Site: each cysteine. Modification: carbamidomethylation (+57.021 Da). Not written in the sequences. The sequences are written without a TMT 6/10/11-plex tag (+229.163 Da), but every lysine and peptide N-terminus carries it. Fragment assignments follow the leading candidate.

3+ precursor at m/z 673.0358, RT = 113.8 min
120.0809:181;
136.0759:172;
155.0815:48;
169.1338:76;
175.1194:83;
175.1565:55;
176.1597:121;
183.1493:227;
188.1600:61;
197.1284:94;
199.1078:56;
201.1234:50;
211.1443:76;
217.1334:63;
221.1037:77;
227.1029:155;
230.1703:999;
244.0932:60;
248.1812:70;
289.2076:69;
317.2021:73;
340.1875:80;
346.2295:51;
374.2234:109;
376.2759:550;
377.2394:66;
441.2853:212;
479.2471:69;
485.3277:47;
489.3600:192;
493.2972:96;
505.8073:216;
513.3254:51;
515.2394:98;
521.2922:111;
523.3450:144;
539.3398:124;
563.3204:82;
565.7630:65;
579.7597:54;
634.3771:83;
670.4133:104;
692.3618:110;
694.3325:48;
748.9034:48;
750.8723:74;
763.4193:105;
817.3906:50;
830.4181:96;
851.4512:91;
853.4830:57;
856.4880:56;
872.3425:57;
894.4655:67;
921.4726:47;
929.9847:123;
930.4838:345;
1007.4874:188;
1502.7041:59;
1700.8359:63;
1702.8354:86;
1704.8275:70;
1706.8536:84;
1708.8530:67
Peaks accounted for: y1 (376.28), y2 (489.36), y7++ (505.81), y8++ (563.32), y10++ (692.36), y11++ (748.90), b1 (317.20), b2 (374.22), b3 (521.29), b4 (634.38), b5 (763.42), b7 (1007.49), a1 (289.21), a2 (346.23), a3 (493.30), Imm-F (120.08), whole tag (230.17)
Peptide candidates:
1. SGFIEEDELGSILK and a sodium ion in place of a proton (+21.982 Da), position not fixed by the fragments	highly likely
From protein: Parvalbumin alpha (Pvalb, P32848)
Location: 56-69

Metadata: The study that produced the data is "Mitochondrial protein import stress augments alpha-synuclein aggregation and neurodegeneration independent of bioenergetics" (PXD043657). The biological source of the sample is Mus musculus. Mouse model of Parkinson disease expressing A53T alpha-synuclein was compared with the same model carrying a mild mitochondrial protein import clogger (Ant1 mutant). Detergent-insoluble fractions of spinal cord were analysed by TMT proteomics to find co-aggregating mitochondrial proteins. Experimental condition: material: spinal cord, Triton X-100 insoluble fraction; extract: 0.5% Triton X-100 insoluble fraction. Digestion was done with trypsin. Measured on Orbitrap Fusion Lumos.